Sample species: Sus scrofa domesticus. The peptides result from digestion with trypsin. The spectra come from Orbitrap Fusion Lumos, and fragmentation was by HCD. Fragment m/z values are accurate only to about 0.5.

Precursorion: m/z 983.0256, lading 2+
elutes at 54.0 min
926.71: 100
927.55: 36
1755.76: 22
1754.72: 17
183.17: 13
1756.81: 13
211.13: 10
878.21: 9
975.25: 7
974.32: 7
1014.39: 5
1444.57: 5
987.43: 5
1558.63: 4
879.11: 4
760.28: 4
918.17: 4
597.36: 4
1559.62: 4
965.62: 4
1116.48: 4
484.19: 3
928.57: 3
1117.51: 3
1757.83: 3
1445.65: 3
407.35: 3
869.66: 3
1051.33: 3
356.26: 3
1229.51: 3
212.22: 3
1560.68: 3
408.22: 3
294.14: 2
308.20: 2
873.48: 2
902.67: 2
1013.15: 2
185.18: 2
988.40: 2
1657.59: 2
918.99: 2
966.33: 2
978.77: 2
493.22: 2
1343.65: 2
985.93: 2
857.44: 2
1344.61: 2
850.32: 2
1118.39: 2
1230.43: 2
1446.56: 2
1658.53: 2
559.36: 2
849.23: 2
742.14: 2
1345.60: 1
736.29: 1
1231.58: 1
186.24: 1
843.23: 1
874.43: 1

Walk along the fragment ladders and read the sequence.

The neutral mass calculated from the precursor m/z 983.0256 and charge 2+ is 1964.037 Da.

Stepping through the y ions from the C-terminus, beginning from water plus a proton (19.018):
y? 185.18: +166.16 = a gap, left open
y? 356.26: +171.08 = perhaps G + N (order unknown)
y? 484.19: +127.93 = K/Q
y? 597.36: +113.17 = L/I
y? 760.28: +162.92 = Y
y? 873.48: +113.20 = L/I
y? 987.43: +113.95 = N
y? 1116.48: +129.05 = E
y? 1229.51: +113.03 = L/I
y? 1444.57: +215.06 = perhaps K/Q + S, or N + T (order unknown)
y? 1558.63: +114.06 = N
y? 1657.59: +98.96 = V
y? 1754.72: +97.13 = P
From the last y ion up to MH+: 210.32 = perhaps L/I + P (order unknown)

Start at 1.007 (a proton) and follow the b series from the N-terminus:
b2 211.13: +210.12 = perhaps L/I + P (order unknown)
b3 308.20: +97.07 = P
b4 407.35: +99.15 = V

Combined: <gap 210.12>PVN<gap 215.06>LENLYL(K/Q)<gap 171.08><gap 166.16>. These steps give only the mass of each gap. L stands for leucine or isoleucine, which have the same mass.

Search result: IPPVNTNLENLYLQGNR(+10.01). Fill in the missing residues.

IP accounts for the 210.12 gap (calc. 210.137).
TN accounts for the 215.06 gap (calc. 215.091).
GN accounts for the 171.08 gap (calc. 171.064).
R(+10.01) accounts for the 166.16 gap (calc. 166.109).
The peptide's calculated mass is 1964.035 Da.

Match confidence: 0.99
Interpreted peaks: 926.71 y16++; 1755.76 y15 iso1; 1754.72 y15; 183.17 a2; 211.13 b2; 878.21 y15++; 1444.57 y12; 987.43 y8; 1558.63 y13; 760.28 y6; 597.36 y5; 1559.62 y13 iso1; 1116.48 y9; 484.19 y4; 1445.65 y12 iso1; 407.35 b4; 356.26 y3; 1229.51 y10; 308.20 b3; 873.48 y7; 185.18 y1; 988.40 y8 iso1; 1657.59 y14; 1230.43 y10 iso1; 1658.53 y14 iso1; 874.43 y7 iso1